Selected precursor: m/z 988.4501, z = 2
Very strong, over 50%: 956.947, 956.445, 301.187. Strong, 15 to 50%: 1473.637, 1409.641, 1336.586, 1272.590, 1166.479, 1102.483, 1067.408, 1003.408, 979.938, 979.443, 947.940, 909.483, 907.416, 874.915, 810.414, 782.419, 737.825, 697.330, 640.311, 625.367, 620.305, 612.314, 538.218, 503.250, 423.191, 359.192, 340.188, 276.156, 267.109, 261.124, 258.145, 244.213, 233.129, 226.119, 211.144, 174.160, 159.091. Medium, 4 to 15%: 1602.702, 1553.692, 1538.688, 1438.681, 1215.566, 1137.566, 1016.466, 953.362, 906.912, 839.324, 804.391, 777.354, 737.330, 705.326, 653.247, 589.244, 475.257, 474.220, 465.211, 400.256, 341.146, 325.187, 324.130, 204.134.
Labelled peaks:
159.091: imm W
211.144: internal-PI
233.129: a2
258.145: y2-18
261.124: b2
267.109: internal-EH
276.156: y2
324.130: internal-EHG
340.188: internal-PIE
359.192: y3-64
423.191: y3
474.220: y4-64
475.257: a4
503.250: b4
538.218: y4
589.244: y5-64
612.314: a5
640.311: b5
653.247: y5
697.330: b6
705.326: y12-64^2+
737.330: y12^2+
737.825: y12^2+ isotope
777.354: b13^2+
782.419: a7
810.414: b7
839.324: y6
874.915: y15-64^2+
906.912: y15^2+
907.416: y15^2+ isotope
909.483: b8
953.362: y7
956.445: p-64^2+
956.947: p-64^2+ isotope
979.443: p-18^2+
979.938: p-17^2+
1003.408: y8-64
1067.408: y8
1102.483: y9-64
1137.566: b10
1166.479: y9
1215.566: y10-64
1272.590: y11-64
1336.586: y11
1409.641: y12-64
1438.681: b12
1473.637: y12
1538.688: y13-64
1553.692: b13
1602.702: y13
Leading candidate: YPIEHGIVNNWDDM[Oxidation]EK, almost certain
Mass error: +3.8 ppm
Matched intensity: 78%
Backbone bonds with an ion: 14 of 15

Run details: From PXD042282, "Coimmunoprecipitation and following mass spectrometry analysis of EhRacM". Species sampled: Entamoeba histolytica HM-1:IMSS. Sample conditions: strain: HM-1:IMSS; material: trophozoites; genotype: HA-EhRacM overexpression; treatment: DSP crosslinking; medium: BIS medium; extract: anti-HA co-immunoprecipitation eluate. Digestion protease: trypsin. Instrument: Orbitrap Fusion Lumos.